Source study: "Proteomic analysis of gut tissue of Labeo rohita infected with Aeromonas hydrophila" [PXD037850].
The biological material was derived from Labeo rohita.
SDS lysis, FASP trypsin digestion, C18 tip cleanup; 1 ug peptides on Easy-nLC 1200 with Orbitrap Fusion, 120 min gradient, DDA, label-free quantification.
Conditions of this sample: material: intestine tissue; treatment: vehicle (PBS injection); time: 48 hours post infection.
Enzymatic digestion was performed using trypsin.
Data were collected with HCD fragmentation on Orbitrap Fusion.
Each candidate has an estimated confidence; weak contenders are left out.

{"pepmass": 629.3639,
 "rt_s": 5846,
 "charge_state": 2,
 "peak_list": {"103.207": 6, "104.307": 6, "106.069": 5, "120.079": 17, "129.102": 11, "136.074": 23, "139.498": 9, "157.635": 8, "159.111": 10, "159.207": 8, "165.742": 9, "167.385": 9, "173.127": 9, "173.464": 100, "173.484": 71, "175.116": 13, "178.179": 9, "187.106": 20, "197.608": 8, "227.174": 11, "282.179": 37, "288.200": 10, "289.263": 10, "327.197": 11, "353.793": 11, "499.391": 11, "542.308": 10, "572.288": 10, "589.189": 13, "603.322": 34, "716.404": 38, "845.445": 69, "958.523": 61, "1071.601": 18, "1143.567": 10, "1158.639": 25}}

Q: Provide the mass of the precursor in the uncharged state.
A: 1256.713 Da, calculated as (m/z − 1.00728) × 2.

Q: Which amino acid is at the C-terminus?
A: R, arginine.

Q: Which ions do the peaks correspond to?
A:
y6: 845.445
y7: 958.523
y5: 716.404
b3-H2O: 282.179
y4: 603.322
y9: 1158.639
b2: 187.106
y8: 1071.601
y1: 175.116
LL internal: 227.174
y2: 288.200
a2: 159.111
b5: 542.308

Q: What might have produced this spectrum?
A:
1) VSLLELWELR	99%

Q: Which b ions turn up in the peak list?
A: b2 and b5.

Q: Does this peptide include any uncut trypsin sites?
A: No missed sites.

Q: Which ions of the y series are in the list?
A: y1, y2, y4, y5, y6, y7, y8 and y9.